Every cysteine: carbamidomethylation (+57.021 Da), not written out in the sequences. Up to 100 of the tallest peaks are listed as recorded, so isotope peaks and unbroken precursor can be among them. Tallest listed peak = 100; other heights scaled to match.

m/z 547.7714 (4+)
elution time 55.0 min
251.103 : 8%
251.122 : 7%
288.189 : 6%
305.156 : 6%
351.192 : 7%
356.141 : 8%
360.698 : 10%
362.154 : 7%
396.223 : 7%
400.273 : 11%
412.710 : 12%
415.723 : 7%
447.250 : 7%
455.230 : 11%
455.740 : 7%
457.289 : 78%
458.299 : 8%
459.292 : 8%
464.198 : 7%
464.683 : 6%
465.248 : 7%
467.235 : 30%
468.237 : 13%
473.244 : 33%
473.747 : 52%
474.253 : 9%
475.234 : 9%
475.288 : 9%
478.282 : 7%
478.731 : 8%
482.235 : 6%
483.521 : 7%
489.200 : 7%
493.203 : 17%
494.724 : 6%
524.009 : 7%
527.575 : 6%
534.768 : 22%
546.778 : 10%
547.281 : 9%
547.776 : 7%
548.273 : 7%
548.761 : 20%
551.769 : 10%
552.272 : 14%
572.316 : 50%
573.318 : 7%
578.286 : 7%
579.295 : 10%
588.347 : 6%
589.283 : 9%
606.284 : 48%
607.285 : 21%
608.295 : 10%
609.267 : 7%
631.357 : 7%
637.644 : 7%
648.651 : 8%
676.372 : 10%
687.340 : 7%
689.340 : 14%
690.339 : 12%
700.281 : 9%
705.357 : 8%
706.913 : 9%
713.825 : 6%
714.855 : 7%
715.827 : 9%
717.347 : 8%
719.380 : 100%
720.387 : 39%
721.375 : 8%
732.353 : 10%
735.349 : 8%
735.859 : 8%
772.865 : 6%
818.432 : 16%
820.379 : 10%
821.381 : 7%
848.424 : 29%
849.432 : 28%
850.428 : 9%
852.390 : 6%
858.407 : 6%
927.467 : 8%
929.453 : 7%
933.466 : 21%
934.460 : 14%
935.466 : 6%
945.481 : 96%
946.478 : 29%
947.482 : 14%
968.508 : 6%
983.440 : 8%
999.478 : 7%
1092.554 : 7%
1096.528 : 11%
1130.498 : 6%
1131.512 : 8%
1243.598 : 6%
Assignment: IMHSHLVDYFPEFDGPKR
Estimated confidence: firm, 99%
Mods: none | Intensity explained: 45% | Bond coverage: 11 of 17 | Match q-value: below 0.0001 | Precursor neutral mass: 2187.056 Da | Residues whose order the peaks leave open: I1-M2, H3-H5, L6-V7, P16-R18
Identified fragments: y3 = 400.273; y4 = 457.289; y5 = 572.316; y7 = 848.424; y8 = 945.481; y8++ = 473.244; y9 = 1092.554; y16+++ = 648.651; b5 = 606.284; b7 = 818.432; b8 = 933.466; b8++ = 467.235; b9 = 1096.528; b10 = 1243.598; b12++ = 735.349; y6-H2O++ = 351.192; y8-H2O = 927.467; a5 = 578.286; parent++++ = 547.776; internal-MHS = 356.141; internal-HLVD = 465.248; internal-PEFD = 489.200; internal-MHSH = 493.203; y5 iso1 = 573.318; b5 iso1 = 607.285; y7 iso1 = 849.432; y7 iso2 = 850.428; y8 iso1 = 946.478; y8 iso2 = 947.482

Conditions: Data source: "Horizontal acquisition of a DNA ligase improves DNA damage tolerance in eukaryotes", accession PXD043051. Source species: Adineta vaga. Conditions of this sample: material: whole animal soluble protein extract. Enzyme: trypsin. MS instrument: timsTOF Pro.